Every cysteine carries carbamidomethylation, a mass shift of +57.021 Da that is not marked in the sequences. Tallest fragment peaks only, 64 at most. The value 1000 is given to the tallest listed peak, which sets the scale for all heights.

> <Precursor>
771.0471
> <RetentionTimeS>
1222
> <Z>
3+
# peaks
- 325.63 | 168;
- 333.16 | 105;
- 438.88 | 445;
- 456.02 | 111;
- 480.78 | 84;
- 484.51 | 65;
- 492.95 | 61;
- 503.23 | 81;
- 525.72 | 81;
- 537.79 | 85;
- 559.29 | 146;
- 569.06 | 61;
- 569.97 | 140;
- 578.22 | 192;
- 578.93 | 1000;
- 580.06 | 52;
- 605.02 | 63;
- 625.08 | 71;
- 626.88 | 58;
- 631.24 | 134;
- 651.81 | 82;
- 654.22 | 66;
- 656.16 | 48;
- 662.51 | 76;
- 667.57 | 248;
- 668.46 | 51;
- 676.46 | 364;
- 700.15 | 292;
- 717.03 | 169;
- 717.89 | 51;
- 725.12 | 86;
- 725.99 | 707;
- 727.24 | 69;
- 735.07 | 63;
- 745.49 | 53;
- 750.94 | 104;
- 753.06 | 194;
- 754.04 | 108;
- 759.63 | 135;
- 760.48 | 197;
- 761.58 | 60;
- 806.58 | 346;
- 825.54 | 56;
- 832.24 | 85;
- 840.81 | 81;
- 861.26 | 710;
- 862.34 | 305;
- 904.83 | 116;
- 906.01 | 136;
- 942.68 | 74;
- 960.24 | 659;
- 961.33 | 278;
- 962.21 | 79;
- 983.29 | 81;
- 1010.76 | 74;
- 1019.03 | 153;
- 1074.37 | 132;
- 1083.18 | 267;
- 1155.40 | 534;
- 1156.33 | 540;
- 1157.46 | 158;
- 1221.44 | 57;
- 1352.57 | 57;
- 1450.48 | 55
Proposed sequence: MKQNPTPADGDPVVTEQDIQK
Assignment confidence: 0.99
Modified residues: none
Calculated monoisotopic mass: 2310.1162 Da
Precursor mass error: +1.4 ppm
Protein match: ATP-dependent Clp protease ATP-binding subunit ClpE (C8U37_10190, A0A2T5IR01)
Residues: 384-404
Observed mass: 2310.119 Da
Order not shown by the fragments: M1-T6, P7-D9, G10-D11, T15-E16, D18-I19
Ion assignments: y8^2 = 480.78; y4 = 503.23; b11-H2O^2 = 569.06; b11^2 = 578.22; y10^2 = 578.93; b12^2 = 626.88; y5 = 631.24; b13^2 = 676.46; b6 = 700.15; b14^2 = 725.99; y15^2 = 806.58; b16-NH3^2 or b16-H2O^2 = 832.24; b16^2 = 840.81; y7 = 861.26; y7 13C = 862.34; b17^2 = 904.83; y8 = 960.24; y8 13C = 961.33; b9 = 983.29; b19^2 = 1019.03; b20-NH3^2 or b20-H2O^2 = 1074.37; b20^2 = 1083.18; b11 = 1155.40; y10 = 1156.33; y10 13C = 1157.46; b14 = 1450.48

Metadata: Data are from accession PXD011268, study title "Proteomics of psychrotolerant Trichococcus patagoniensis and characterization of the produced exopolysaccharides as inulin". Origin (species): Trichococcus patagoniensis. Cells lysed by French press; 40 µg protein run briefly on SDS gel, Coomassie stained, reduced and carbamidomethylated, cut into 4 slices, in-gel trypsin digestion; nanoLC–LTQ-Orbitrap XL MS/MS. Sample conditions: strain: DSM 18806T; material: cells; treatment: growth at 30 °C; extract: French press lysate, in-gel tryptic digest; fraction: gel slice a. The sample was digested using trypsin. The spectra were recorded with CID fragmentation. The fragment scans are low resolution (about ±0.5 m/z).